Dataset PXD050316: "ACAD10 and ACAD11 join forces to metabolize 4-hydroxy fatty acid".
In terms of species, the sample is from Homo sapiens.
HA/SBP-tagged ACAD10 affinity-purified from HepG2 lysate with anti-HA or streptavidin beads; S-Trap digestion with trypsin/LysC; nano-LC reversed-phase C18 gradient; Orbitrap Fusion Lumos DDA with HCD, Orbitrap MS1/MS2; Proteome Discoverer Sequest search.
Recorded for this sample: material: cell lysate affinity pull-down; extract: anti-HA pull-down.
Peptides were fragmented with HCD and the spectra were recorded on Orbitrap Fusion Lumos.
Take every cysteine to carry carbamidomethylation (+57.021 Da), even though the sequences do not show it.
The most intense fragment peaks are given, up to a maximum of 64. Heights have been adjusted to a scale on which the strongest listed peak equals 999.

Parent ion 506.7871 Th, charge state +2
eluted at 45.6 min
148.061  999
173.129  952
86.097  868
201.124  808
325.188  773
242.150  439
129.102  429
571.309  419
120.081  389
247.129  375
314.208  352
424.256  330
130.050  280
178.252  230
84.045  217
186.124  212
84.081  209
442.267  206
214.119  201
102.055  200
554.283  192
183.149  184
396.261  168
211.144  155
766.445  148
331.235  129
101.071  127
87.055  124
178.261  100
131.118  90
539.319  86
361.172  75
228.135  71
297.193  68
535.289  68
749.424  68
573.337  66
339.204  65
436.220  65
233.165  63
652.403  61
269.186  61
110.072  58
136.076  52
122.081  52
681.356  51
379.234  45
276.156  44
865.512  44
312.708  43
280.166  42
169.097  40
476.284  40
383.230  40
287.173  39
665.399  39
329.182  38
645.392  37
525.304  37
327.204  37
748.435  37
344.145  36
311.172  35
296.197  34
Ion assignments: y(1) +E at 148.061, y(2) +V at 247.129, y(3) +N at 361.172, y(5) +PL at 571.309, b(2) +SL at 201.124, b(3) +L at 314.208, b(4) +Q at 442.267, b(5) +P at 539.319, b(6) +L at 652.403, b(7) +N at 766.445, b(8) +V at 865.512, y(1)-H2O at 130.050, y(3)-NH3 at 344.145, y(5)-NH3 at 554.283, y(6)-H2O at 681.356, b(3)-H2O at 296.197, b(4)-H2O at 424.256, b(7)-H2O at 748.435, b(7)-NH3 at 749.424, a(2) at 173.129, internal PL-CO at 183.149, internal NV-CO at 186.124, internal PL at 211.144, internal NV at 214.119, internal LN at 228.135, internal LQ at 242.150, internal PLN at 325.188, internal LNV at 327.204, internal LQP at 339.204, E-H2O immonium at 84.045, L/I immonium at 86.097, N immonium at 87.055, Q immonium at 101.071, E immonium at 102.055
ID: SLLQPLNVE
Confidence in the match: very high, 99%
Other possibilities: nothing close
Mods: none
Elemental formula: C45H77N11O15
Calculated mass: 1011.5601 Da
Precursor error: -0.4 ppm
Intensity explained: 77%
Cleavages seen: 7 of 8
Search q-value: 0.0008
Neutral mass: 1011.560 Da
Residues the ladder does not order: S1-L2